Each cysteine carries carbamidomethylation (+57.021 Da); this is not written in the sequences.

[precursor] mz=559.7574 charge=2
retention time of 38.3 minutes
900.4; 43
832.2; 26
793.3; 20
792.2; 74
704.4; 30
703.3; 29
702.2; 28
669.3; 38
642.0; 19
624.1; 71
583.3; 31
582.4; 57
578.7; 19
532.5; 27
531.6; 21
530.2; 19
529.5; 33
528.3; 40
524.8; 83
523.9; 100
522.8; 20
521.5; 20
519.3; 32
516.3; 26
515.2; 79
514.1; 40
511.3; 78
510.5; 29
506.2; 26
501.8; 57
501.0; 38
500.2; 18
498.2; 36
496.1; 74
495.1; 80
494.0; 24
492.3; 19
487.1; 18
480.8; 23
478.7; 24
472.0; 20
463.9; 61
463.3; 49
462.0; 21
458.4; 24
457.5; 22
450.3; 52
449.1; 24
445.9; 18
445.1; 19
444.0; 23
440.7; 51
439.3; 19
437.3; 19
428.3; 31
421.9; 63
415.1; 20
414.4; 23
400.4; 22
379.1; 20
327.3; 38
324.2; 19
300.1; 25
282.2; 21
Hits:
#1 LVNPASSACEA (prob. 99%)
Mods: only the fixed ones
Formula: C45H75N13O18S
Calculated mass: 1117.5074 Da
Mass error: -6.4 ppm
Matched intensity: 22%
Bond coverage: 6 of 10
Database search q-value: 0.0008
Protein: Major facilitator superfamily (MFS) profile domain-containing protein (yajR, Q88QK6)
Protein positions: 454-464
Protein's organism: Pseudomonas putida
Residues whose order the peaks leave open: L1-N3, P4-A5, E10-A11
Identified fragments:
* 327.3 = b3
* 379.1 = y3
* 450.3 = y4
* 495.1 = b5
* 582.4 = b6
* 624.1 = y6
* 669.3 = b7
* 792.2 = y8
* 793.3 = y8+i
* 900.4 = b9

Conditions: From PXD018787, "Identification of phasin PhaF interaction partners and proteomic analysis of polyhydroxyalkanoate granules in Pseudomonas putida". Source organism: Pseudomonas putida KT2440. The study identifies proteins interacting with the PHA granule phasin PhaF in Pseudomonas putida KT2440 by His6-PhaF pull-down compared with no-bait controls on Ni-Sepharose. Separately, the PHA granule-associated proteome was determined using granules isolated by glycerol or sucrose gradient methods from cells grown under nitrogen-limited, PHA-accumulating conditions. The sample: strain: KT2440; material: PHA granules; medium: M63 nitrogen-limited minimal medium with 15 mM sodium octanoate; time: 24 hours; extract: glycerol gradient granule isolation. Protease for the digest: trypsin. Acquired on LTQ Orbitrap Velos with CID. Expect fragment mass errors of up to 0.5 m/z.